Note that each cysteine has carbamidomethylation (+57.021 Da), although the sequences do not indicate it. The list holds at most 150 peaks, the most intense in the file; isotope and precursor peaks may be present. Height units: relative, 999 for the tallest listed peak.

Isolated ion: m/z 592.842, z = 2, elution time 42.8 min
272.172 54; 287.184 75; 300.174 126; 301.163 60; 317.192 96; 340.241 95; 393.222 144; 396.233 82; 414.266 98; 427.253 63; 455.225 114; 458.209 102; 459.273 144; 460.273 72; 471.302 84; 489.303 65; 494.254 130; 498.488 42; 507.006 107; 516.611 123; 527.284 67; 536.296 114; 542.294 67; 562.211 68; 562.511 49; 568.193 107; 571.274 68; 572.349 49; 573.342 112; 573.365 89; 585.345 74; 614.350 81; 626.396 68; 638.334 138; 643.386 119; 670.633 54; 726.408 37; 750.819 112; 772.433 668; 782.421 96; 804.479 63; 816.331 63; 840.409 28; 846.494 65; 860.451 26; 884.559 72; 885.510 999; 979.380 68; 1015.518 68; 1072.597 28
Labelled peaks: y3 317.192; y5 459.273; y6 572.349; y7 643.386; y8 772.433; y9 885.510; y10^2 536.296; b2 300.174; b4 542.294; b6 726.408; y10-H2O^2 527.284; a2 272.172; int(IEAI) 427.253; y5 isotope 460.273
First choice: LWIEAIAAAAR [99%]
Mods: none; Molecular formula: C55H89N15O14; Calculated mass: 1183.6713 Da; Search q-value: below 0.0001; Protein match: TetR-family transcriptional regulator (CCNA_02969, A0A0H3CDK4); Neutral mass: 1183.669 Da

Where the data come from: Organism of origin: Caulobacter vibrioides NA1000. Conditions of this sample: strain: NA1000; material: whole cells. The protease used was trypsin. Run on timsTOF Pro.